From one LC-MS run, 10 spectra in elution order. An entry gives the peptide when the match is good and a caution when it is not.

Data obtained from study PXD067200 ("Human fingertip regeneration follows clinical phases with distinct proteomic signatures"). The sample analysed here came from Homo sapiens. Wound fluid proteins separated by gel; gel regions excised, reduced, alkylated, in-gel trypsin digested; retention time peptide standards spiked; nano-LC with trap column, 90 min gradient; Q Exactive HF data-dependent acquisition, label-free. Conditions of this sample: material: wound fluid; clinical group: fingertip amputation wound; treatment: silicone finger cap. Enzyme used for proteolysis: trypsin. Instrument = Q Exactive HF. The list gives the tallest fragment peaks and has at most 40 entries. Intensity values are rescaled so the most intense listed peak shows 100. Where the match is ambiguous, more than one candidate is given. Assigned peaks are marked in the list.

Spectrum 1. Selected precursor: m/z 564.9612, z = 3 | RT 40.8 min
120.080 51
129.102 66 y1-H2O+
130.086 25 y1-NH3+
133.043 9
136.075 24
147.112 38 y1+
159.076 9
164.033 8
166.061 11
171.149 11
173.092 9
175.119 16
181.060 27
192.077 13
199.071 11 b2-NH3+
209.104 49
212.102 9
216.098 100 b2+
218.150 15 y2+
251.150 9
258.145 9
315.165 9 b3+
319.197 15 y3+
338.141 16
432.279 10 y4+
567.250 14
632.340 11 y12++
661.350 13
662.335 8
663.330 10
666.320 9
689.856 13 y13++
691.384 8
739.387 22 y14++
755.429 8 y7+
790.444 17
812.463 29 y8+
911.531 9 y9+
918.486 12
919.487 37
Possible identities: {"SQVDSQHVGHSVLTAK": "99%"}
Molecular formula: C71H117N23O25 | Source protein: Apolipoprotein B-100 (APOB, P04114) | Protein's organism: Homo sapiens

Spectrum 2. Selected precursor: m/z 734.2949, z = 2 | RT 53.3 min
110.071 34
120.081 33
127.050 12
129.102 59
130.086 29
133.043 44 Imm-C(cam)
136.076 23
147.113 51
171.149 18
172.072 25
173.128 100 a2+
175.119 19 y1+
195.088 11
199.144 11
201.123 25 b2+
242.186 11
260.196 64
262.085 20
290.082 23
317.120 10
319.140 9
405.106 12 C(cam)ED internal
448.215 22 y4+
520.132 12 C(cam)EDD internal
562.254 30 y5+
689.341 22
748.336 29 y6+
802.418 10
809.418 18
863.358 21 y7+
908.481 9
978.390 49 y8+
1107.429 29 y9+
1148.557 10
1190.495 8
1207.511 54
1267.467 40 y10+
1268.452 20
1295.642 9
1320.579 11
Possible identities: {"SIC(cam)EDDWNSGER": "99%"}
Molecular formula: C58H86N18O25S | Source protein: Immunoglobulin heavy constant mu (IGHM, P01871) | Protein's organism: Homo sapiens

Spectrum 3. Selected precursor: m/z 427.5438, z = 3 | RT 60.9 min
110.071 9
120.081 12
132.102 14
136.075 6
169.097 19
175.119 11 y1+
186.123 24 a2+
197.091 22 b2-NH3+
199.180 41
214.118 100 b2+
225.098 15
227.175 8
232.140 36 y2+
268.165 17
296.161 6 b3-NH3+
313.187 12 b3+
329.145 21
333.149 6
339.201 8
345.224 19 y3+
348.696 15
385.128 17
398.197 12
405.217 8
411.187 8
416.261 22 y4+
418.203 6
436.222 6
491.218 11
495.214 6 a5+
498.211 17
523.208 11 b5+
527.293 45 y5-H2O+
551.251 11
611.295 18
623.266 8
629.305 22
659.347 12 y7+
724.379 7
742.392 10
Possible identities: {"VNVDAVGGEALGR with an aluminium ion in place of three protons (+23.958 Da) (unlocalised)": "90%"}
Source protein: Hemoglobin subunit delta (HBD, P02042) | Protein's organism: Homo sapiens

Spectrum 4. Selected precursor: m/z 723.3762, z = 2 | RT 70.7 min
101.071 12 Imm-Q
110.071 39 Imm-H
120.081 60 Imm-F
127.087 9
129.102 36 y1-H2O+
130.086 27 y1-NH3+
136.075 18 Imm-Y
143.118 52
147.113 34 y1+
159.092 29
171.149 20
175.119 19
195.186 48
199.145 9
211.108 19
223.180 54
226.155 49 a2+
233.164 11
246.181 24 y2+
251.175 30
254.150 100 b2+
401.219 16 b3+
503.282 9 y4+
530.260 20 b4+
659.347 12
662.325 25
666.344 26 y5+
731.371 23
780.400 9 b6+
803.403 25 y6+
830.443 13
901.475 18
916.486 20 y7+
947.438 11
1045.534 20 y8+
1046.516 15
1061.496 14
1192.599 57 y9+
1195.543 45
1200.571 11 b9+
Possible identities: {"(+26)-VQFELHYQEVK": "90%"}
Source protein: Inter-alpha-trypsin inhibitor heavy chain H2 (ITIH2, P19823) | Protein's organism: Homo sapiens

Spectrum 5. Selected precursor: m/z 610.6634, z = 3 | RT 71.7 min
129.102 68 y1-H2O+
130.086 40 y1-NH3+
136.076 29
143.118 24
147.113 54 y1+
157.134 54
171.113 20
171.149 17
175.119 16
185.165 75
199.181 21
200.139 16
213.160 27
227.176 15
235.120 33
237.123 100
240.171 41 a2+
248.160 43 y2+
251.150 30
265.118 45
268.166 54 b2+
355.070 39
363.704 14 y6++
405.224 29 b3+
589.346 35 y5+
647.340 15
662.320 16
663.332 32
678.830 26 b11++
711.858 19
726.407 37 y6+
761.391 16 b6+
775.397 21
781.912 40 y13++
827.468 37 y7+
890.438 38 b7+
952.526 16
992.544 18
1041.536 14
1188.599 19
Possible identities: {"(+26)-LQHLENELTHDIITK": "85%", "anything else": "15%"}
Source protein: Alpha-1-antitrypsin (SERPINA1, P01009) | Protein's organism: Homo sapiens

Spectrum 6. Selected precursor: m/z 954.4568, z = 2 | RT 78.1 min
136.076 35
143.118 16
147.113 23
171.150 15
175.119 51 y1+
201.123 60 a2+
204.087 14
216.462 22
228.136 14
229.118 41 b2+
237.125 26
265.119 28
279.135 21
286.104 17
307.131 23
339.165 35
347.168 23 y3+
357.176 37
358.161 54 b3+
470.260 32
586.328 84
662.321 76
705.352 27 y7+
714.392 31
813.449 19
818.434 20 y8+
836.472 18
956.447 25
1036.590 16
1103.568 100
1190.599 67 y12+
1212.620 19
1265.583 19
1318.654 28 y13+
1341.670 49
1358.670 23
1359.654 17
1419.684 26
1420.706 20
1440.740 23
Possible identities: {"DIQ(deam)MTQTPSSLSASLGDR": "45%", "DIQMTQTPSSLSASLGDR via the M+1 peak": "40%"}
The 1 Da shift has two readings: isotope or deamidation.

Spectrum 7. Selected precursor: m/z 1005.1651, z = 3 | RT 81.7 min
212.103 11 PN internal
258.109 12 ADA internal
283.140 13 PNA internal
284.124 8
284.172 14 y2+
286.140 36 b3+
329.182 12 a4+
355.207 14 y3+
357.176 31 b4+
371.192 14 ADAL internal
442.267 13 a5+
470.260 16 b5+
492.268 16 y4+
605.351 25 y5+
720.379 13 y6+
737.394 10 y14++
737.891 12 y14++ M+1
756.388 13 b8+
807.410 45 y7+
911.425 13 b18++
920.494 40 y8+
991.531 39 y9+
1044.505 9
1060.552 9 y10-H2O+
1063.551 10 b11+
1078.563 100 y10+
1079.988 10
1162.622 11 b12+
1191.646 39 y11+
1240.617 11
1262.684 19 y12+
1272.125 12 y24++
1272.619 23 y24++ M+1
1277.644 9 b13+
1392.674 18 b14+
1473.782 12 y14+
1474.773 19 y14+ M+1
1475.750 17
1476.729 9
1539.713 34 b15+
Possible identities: {"VADALTNAVAHVDDM(ox)PNALSALSDLHAHK via the M+1 peak": "85%", "anything else": "15%"}
Molecular formula: C128H206N38O44S | Source protein: Hemoglobin subunit alpha (HBA1, P69905) | Protein's organism: Homo sapiens

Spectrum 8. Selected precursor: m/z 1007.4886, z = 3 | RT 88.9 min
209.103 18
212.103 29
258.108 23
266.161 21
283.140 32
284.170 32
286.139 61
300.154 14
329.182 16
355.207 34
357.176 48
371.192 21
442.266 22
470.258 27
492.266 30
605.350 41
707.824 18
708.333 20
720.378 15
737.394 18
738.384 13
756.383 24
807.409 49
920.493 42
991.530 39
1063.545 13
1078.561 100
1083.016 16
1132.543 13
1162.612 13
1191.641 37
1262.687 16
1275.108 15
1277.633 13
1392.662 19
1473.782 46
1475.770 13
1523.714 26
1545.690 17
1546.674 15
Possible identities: no reliable match

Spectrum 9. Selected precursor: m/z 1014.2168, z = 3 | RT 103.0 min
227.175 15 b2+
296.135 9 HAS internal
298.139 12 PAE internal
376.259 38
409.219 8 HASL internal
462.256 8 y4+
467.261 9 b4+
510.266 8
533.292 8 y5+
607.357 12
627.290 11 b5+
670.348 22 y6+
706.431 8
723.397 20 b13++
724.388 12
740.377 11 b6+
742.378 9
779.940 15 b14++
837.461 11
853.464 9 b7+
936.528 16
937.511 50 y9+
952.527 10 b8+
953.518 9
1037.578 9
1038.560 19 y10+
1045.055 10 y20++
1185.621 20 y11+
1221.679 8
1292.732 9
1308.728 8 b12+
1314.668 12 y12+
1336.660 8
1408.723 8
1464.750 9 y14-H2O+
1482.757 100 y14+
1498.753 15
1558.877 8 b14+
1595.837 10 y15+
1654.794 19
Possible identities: {"LLSH(ox)C(cam)LLVTLAAHLPAEFTPAVHASLDK": "70%", "anything else": "30%"}

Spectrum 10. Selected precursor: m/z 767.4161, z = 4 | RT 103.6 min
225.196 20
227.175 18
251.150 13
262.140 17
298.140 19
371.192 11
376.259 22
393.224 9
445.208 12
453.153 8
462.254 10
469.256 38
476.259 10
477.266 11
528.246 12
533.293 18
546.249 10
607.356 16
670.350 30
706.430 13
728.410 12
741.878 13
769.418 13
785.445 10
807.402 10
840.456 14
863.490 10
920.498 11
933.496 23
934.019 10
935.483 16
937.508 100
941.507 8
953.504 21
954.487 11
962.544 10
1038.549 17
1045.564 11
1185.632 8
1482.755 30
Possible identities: no confident match